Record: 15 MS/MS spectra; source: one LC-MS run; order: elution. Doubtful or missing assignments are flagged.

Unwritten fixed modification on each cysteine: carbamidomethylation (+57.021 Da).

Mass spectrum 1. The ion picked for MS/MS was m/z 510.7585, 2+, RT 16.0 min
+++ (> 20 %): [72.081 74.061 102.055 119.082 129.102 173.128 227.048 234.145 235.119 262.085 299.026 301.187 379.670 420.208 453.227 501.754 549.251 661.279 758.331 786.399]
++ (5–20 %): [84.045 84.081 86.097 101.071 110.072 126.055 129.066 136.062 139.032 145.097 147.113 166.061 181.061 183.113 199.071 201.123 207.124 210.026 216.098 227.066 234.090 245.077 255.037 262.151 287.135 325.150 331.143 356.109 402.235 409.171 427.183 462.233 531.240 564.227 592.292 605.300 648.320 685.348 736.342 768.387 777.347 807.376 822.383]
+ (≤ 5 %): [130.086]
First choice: PHTGPETGPK (confidence 99%)
Bonds covered: 7 of 9; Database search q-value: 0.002; From protein: phosphoenolpyruvate carboxykinase (GTP) (PLOB_00004381, A0ABN8QBF0); Species: Porites lobata; Measured neutral mass: 1019.502 Da
Ion assignments: 74.061 = immonium T, 84.045 = immonium E-H2O, 84.081 = immonium K-NH3, 102.055 = immonium E, 110.072 = immonium H, 129.102 = y1-H2O, 130.086 = y1-NH3, 147.113 = y1, 207.124 = a2, 235.119 = b2, 301.187 = y3, 402.235 = y4, 453.227 = y9-H2O++, 462.233 = y9++, 501.754 = p-H2O++, 685.348 = y7, 768.387 = y8-H2O, 777.347 = b8, 786.399 = y8

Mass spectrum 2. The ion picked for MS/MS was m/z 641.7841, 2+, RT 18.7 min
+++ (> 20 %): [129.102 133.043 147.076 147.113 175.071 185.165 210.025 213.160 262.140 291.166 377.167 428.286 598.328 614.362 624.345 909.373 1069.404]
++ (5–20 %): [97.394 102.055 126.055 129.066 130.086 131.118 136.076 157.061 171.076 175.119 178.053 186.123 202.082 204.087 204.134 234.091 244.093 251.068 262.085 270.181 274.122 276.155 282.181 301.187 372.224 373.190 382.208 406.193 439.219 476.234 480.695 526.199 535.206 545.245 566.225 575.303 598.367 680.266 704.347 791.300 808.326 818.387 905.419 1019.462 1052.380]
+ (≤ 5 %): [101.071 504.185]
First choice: SSSNSNEVVDDK picked at isotope +2 (confidence 90%)
Bonds covered: 10 of 11; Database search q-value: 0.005; From protein: non-specific serine/threonine protein kinase (PLOB_00037456, A0ABN8P5K6); Species: Porites lobata; Measured neutral mass: 1281.554 Da (M+2 peak)
Ion assignments: 102.055 = immonium E, 129.102 = y1-H2O, 130.086 = y1-NH3, 147.076 = a2, 147.113 = y1, 157.061 = b2-H2O, 175.071 = b2, 244.093 = b3-H2O, 262.140 = y2, 377.167 = y3, 476.234 = y4, 575.303 = y5, 704.347 = y6, 818.387 = y7, 905.419 = y8, 1019.462 = y9

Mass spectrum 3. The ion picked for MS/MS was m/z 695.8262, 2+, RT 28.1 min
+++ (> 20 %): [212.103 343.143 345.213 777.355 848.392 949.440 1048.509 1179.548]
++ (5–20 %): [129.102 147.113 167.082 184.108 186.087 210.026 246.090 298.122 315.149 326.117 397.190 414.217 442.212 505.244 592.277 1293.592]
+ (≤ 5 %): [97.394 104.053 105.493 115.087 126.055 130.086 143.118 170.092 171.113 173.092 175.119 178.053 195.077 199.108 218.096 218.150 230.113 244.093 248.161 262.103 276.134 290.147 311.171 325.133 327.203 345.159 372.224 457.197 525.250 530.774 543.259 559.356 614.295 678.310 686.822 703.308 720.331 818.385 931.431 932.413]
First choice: PNMVTAGQSCPTK (confidence 99%)
Bonds covered: 12 of 12; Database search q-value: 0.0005; From protein: Fructose-bisphosphate aldolase (PLOB_00017641, A0ABN8NH48); Species: Porites lobata; Measured neutral mass: 1389.638 Da
Ion assignments: 104.053 = immonium M, 129.102 = y1-H2O, 130.086 = y1-NH3, 147.113 = y1, 171.113 = PT-CO internal, 173.092 = TA internal, 184.108 = a2, 186.087 = GQ internal, 195.077 = b2-NH3, 199.108 = PT internal, 212.103 = b2, 218.096 = NM-CO internal, 230.113 = TAG internal, 246.090 = NM internal, 248.161 = y2, 315.149 = a3, 325.133 = b3-H2O, 326.117 = b3-NH3, 327.203 = y3-H2O, 343.143 = b3, 345.159 = NMV internal, 345.213 = y3, 414.217 = a4, 442.212 = b4, 505.244 = y4, 525.250 = b5-H2O, 543.259 = b5, 592.277 = y5, 614.295 = b6, 686.822 = p-H2O++, 703.308 = y6-NH3, 720.331 = y6, 777.355 = y7, 848.392 = y8, 931.431 = y9-H2O, 932.413 = y9-NH3, 949.440 = y9, 1048.509 = y10, 1179.548 = y11, 1293.592 = y12

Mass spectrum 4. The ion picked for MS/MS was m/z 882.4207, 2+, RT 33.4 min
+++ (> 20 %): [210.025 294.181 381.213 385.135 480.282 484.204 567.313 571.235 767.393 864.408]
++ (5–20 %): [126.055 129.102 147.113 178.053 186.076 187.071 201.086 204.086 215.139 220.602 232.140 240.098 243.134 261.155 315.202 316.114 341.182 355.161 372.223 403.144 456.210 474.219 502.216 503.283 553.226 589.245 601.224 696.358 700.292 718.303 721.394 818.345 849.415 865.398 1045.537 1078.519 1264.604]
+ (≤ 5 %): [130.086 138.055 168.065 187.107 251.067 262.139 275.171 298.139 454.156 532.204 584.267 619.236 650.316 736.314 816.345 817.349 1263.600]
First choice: LEEQGGATQAQM(ox)ELNK picked at isotope +1 (confidence 90%)
Bonds covered: 8 of 15; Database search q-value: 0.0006; From protein: Myosin heavy chain (PLOB_00043464, A0ABN8PK59); Species: Porites lobata; Measured neutral mass: 1762.827 Da (M+1 peak)
Ion assignments: 129.102 = y1-H2O, 130.086 = y1-NH3, 147.113 = y1, 215.139 = a2, 243.134 = b2, 261.155 = y2, 503.283 = y4, 650.316 = y5, 849.415 = y7, 1078.519 = y9, 1263.600 = y12, 1264.604 = y12 iso1

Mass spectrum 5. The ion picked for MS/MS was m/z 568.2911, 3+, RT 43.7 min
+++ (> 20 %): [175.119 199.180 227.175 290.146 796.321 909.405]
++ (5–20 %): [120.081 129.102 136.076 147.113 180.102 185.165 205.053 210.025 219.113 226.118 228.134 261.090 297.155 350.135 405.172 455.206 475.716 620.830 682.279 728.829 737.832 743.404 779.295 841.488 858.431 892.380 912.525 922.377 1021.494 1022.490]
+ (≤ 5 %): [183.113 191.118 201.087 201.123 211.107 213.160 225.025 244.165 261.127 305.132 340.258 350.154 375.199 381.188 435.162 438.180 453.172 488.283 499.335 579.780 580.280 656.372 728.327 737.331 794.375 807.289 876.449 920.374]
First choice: LIEADHYDSPAIAER picked at isotope +3 (confidence 90%)
Bonds covered: 9 of 14; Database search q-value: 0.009; From protein: Spectrin alpha chain (PLOB_00023024, A0ABN8NM60); Species: Porites lobata; Measured neutral mass: 1701.851 Da (M+3 peak)
Ion assignments: 136.076 = immonium Y, 175.119 = y1, 199.180 = a2, 227.175 = b2, 375.199 = y3, 453.172 = EADH internal, 488.283 = y4, 579.780 = y10++, 580.280 = y10++ iso1, 656.372 = y6, 728.327 = y13-H2O++, 728.829 = y13-H2O++ iso1, 737.331 = y13++, 737.832 = y13++ iso1, 743.404 = y7, 858.431 = y8, 1021.494 = y9, 1022.490 = y9 iso1

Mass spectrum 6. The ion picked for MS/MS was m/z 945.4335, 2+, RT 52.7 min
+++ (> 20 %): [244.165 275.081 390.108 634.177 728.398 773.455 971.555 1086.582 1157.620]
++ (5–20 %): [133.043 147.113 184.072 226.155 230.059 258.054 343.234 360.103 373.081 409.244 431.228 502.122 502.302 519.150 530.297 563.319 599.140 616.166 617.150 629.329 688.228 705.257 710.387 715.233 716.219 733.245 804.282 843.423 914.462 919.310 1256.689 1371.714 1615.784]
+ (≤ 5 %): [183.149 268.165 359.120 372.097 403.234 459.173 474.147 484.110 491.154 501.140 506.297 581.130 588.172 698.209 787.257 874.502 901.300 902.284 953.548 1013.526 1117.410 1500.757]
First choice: CNDEDVADPTPIGYVPK (confidence 99%)
Bonds covered: 14 of 16; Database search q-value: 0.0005; From protein: phosphoenolpyruvate carboxykinase (GTP) (PLOB_00004381, A0ABN8QBF0); Species: Porites lobata; Measured neutral mass: 1888.852 Da
Ion assignments: 133.043 = a1, 147.113 = y1, 226.155 = y2-H2O, 244.165 = y2, 258.054 = b2-NH3, 268.165 = PIG internal, 275.081 = b2, 343.234 = y3, 359.120 = NDE internal, 360.103 = DED internal, 372.097 = b3-H2O, 373.081 = b3-NH3, 390.108 = b3, 409.244 = PTPI internal, 431.228 = PIGY internal, 459.173 = DEDV internal, 474.147 = NDED internal, 491.154 = a4, 501.140 = b4-H2O, 502.122 = b4-NH3, 506.297 = y4, 519.150 = b4, 530.297 = PIGYV internal, 563.319 = y5, 616.166 = b5-H2O, 617.150 = b5-NH3, 629.329 = PTPIGY internal, 634.177 = b5, 715.233 = b6-H2O, 716.219 = b6-NH3, 733.245 = b6, 773.455 = y7, 787.257 = b7-NH3, 804.282 = b7, 874.502 = y8, 901.300 = b8-H2O, 902.284 = b8-NH3, 919.310 = b8, 953.548 = y9-H2O, 971.555 = y9, 1086.582 = y10, 1117.410 = b10, 1157.620 = y11, 1256.689 = y12, 1371.714 = y13, 1500.757 = y14, 1615.784 = y15

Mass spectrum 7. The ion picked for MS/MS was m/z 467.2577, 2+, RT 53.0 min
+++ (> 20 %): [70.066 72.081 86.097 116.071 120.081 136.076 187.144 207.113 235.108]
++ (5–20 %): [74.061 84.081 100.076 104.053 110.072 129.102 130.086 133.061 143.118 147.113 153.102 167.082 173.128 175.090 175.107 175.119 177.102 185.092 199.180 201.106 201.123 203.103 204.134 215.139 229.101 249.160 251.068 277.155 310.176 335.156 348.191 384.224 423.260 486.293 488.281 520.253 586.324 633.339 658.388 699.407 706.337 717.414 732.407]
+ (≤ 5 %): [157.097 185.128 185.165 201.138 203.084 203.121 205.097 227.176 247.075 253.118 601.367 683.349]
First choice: YAIYIYK (confidence 75%); something else (confidence 25%)
Measured neutral mass: 932.501 Da
Ion assignments: 84.081 = immonium K-NH3, 86.097 = immonium L/I, 129.102 = y1-H2O, 130.086 = y1-NH3, 136.076 = immonium Y, 147.113 = y1, 207.113 = a2, 235.108 = b2, 310.176 = y2, 348.191 = b3, 423.260 = y3, 586.324 = y4, 699.407 = y5

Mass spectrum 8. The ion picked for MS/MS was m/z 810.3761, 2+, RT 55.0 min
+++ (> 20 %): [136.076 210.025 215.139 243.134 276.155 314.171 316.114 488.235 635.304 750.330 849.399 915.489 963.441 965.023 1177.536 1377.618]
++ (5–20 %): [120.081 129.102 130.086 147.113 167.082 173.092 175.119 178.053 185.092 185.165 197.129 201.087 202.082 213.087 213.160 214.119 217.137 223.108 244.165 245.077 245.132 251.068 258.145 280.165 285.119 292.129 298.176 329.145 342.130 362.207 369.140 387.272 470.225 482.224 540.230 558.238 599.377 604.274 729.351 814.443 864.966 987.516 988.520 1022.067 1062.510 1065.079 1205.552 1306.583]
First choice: LEAEDVNVDFPDEK (confidence 99%)
Bonds covered: 11 of 13; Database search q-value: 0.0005; From protein: Calponin-homology (CH) domain-containing protein (PLOB_00033707, A0ABN8P0T3); Species: Porites lobata; Measured neutral mass: 1618.738 Da
Ion assignments: 120.081 = immonium F, 129.102 = y1-H2O, 130.086 = y1-NH3, 147.113 = y1, 173.092 = EA-CO internal, 185.092 = PD-CO internal, 201.087 = EA internal, 213.087 = PD internal, 214.119 = VN internal, 215.139 = a2, 243.134 = b2, 245.077 = ED internal, 258.145 = y2-H2O, 276.155 = y2, 314.171 = b3, 316.114 = AED internal, 329.145 = DVN internal, 342.130 = PDE internal, 470.225 = y4-H2O, 482.224 = y8++, 488.235 = y4, 540.230 = b5-H2O, 558.238 = b5, 635.304 = y5, 750.330 = y6, 849.399 = y7, 963.441 = y8, 1062.510 = y9, 1177.536 = y10, 1306.583 = y11, 1377.618 = y12

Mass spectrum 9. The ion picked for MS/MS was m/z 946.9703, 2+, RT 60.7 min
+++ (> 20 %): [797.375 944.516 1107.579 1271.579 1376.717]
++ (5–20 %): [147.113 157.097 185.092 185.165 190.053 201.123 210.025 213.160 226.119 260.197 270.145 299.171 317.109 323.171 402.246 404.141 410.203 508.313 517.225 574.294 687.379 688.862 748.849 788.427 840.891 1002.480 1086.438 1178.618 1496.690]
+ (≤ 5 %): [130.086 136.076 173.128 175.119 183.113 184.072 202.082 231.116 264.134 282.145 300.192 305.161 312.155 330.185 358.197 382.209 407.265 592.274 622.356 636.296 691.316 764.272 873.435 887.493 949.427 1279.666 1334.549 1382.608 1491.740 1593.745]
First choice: ISSNDPTAYGVTLGDLNR (confidence 99%)
Bonds covered: 13 of 17; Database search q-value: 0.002; From protein: Peptidase S1 domain-containing protein (PLOB_00016571, A0ABN8MUU0); Species: Porites lobata; Measured neutral mass: 1891.926 Da
Ion assignments: 136.076 = immonium Y, 173.128 = a2, 175.119 = y1, 183.113 = b2-H2O, 201.123 = b2, 270.145 = b3-H2O, 317.109 = SND internal, 402.246 = y3, 404.141 = SSND internal, 517.225 = b5, 574.294 = y5, 687.379 = y6, 688.862 = y13++, 788.427 = y7, 887.493 = y8, 944.516 = y9, 949.427 = b9, 1107.579 = y10, 1178.618 = y11, 1279.666 = y12, 1376.717 = y13, 1491.740 = y14

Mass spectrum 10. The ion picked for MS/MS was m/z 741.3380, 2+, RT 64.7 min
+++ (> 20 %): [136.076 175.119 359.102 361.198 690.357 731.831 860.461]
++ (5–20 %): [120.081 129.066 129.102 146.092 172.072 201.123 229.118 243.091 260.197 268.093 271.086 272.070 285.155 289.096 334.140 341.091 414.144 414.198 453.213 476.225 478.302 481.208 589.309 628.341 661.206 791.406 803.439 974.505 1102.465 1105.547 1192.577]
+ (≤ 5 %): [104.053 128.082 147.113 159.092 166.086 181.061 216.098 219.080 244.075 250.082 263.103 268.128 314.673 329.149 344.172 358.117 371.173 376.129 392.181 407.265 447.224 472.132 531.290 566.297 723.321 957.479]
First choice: QCSMNGITLDWR picked at isotope +1 (confidence 99%)
Bonds covered: 10 of 11; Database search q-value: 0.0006; From protein: Uncharacterized protein (PLOB_00033580, A0ABN8NZN7); Species: Porites lobata; Measured neutral mass: 1480.661 Da (M+1 peak)
Ion assignments: 104.053 = immonium M, 159.092 = immonium W, 172.072 = NG internal, 175.119 = y1, 201.123 = LD-CO internal, 219.080 = SM internal, 229.118 = LD internal, 271.086 = b2-H2O, 272.070 = b2-NH3, 285.155 = NGI internal, 289.096 = b2, 344.172 = y2-NH3, 358.117 = b3-H2O, 359.102 = b3-NH3, 361.198 = y2, 376.129 = b3, 476.225 = y3, 589.309 = y4, 661.206 = b6-NH3, 690.357 = y5, 731.831 = p-H2O++, 803.439 = y6, 860.461 = y7, 957.479 = y8-NH3, 974.505 = y8, 1102.465 = b10-H2O, 1105.547 = y9, 1192.577 = y10

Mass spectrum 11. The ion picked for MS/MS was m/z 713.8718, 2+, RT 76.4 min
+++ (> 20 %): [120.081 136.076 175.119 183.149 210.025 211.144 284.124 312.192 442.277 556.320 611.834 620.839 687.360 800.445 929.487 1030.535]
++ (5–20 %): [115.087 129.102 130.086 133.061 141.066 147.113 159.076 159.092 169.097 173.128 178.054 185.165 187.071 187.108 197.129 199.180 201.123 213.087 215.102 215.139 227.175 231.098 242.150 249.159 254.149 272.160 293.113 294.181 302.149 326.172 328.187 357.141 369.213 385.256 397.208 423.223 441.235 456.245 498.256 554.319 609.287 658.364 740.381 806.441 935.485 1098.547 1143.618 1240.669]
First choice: ADPLTELMNGPIR (confidence 99%)
Bonds covered: 10 of 12; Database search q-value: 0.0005; From protein: Carboxypeptidase (PLOB_00031943, A0ABN8P0L1); Species: Porites lobata; Measured neutral mass: 1425.729 Da
Ion assignments: 159.076 = a2, 175.119 = y1, 183.149 = PL-CO internal, 187.071 = b2, 197.129 = LT-H2O internal, 211.144 = PL internal, 213.087 = DP internal, 215.139 = LT internal, 231.098 = TE internal, 284.124 = b3, 294.181 = PLT-H2O internal, 312.192 = PLT internal, 326.172 = DPL internal, 369.213 = a4, 385.256 = y3, 397.208 = b4, 441.235 = PLTE internal, 442.277 = y4, 456.245 = y8-H2O++, 498.256 = b5, 554.319 = PLTEL internal, 556.320 = y5, 609.287 = b6-H2O, 611.834 = y11-H2O++, 620.839 = y11++, 687.360 = y6, 740.381 = b7, 800.445 = y7, 929.487 = y8, 1030.535 = y9, 1143.618 = y10, 1240.669 = y11

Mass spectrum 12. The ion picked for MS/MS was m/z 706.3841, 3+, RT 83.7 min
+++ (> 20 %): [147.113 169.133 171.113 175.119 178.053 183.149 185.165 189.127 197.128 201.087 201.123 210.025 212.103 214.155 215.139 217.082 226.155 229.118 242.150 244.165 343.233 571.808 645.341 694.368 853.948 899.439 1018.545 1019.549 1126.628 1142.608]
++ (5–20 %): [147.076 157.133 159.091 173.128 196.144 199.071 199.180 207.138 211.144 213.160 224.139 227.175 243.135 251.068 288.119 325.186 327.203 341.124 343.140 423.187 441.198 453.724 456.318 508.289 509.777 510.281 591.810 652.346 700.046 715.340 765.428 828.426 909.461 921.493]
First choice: QISEAFGIKPPFETDVIPK picked at isotope +1 (confidence 90%)
Bonds covered: 5 of 18; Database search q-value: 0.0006; From protein: phosphoglycerate mutase (2,3-diphosphoglycerate-independent) (PLOB_00025406, A0ABN8NUB7); Species: Porites lobata; Measured neutral mass: 2116.130 Da (M+1 peak)
Ion assignments: 147.113 = y1, 214.155 = a2, 224.139 = b2-H2O, 226.155 = y2-H2O, 242.150 = b2, 244.165 = y2, 288.119 = SEA internal, 441.198 = b4-NH3, 456.318 = y4, 571.808 = y10++, 700.046 = p-H2O+++, 715.340 = b7-H2O, 828.426 = b8-H2O, 1142.608 = y10

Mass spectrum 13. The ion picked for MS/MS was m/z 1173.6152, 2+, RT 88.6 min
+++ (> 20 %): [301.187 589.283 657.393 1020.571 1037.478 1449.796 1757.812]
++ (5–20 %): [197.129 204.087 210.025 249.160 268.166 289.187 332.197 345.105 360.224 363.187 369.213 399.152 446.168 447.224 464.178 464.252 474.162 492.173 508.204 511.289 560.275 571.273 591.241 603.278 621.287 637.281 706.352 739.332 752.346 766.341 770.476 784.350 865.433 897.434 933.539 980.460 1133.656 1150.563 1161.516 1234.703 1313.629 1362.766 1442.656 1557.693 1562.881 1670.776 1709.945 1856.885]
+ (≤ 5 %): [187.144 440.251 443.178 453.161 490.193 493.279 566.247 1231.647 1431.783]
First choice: LYSSDAFISQTISYIPSLAAAK (confidence 75%); something else (confidence 25%)
Measured neutral mass: 2345.216 Da
Ion assignments: 249.160 = a2, 289.187 = y3, 332.197 = AFI internal, 360.224 = y4, 369.213 = PSLA internal, 440.251 = PSLAA internal, 447.224 = DAFI internal, 453.161 = YSSD internal, 511.289 = PSLAAA internal, 566.247 = b5, 637.281 = b6, 657.393 = y7, 766.341 = b7-H2O, 770.476 = y8, 784.350 = b7, 897.434 = b8, 933.539 = y9, 1020.571 = y10, 1133.656 = y11, 1234.703 = y12, 1362.766 = y13, 1431.783 = y14-H2O, 1449.796 = y14, 1562.881 = y15, 1709.945 = y16, 1856.885 = b17-NH3

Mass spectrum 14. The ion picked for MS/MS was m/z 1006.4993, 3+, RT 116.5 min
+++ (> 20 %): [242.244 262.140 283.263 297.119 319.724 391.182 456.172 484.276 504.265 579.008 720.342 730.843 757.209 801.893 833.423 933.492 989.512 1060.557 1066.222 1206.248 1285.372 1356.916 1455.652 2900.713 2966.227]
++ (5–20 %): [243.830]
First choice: ELGLAPEDNFQLAQADMLAGVISELEDK picked at isotope +1 (confidence 85%); something else (confidence 15%)
Bonds covered: 8 of 27; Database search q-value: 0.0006; From protein: glutathione transferase (PLOB_00030717, A0ABN8RZH2); Species: Porites lobata; Measured neutral mass: 3016.476 Da (M+1 peak)
Ion assignments: 262.140 = y2, 391.182 = y3, 456.172 = PEDN internal, 484.276 = b5, 504.265 = y4, 720.342 = y6, 833.423 = y7, 989.512 = y9, 1060.557 = y10

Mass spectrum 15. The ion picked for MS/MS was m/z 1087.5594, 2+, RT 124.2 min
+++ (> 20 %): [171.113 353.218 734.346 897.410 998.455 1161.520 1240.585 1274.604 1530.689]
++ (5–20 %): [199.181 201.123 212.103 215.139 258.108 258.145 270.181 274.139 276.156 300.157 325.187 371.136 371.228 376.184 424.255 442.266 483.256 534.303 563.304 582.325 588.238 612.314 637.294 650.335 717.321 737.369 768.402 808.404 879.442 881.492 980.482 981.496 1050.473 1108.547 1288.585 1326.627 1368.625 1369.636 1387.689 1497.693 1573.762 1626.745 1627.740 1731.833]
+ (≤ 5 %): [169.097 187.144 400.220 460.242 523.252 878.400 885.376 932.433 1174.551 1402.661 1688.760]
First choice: AVVTAGTWILYTYPNFNDK picked at isotope +1 (confidence 99%)
Bonds covered: 14 of 18; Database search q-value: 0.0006; Measured neutral mass: 2173.104 Da (M+1 peak)
Ion assignments: 171.113 = b2, 201.123 = VT internal, 212.103 = PN internal, 270.181 = b3, 353.218 = b4-H2O, 371.228 = b4, 376.184 = y3, 424.255 = b5-H2O, 442.266 = b5, 523.252 = y4, 582.325 = b7-H2O, 588.238 = PNFND internal, 637.294 = y5, 717.321 = y6-NH3, 734.346 = y6, 768.402 = b8-H2O, 881.492 = b9-H2O, 897.410 = y7, 998.455 = y8, 1161.520 = y9, 1274.604 = y10, 1387.689 = y11, 1573.762 = y12, 1731.833 = y14

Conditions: Sample organism: Porites lobata. Experimental condition: material: coral fragment; extract: host S9 post-mitochondrial protein fraction, tryptic digest. The digesting enzyme was trypsin. How were the spectra acquired? On Q Exactive, using HCD.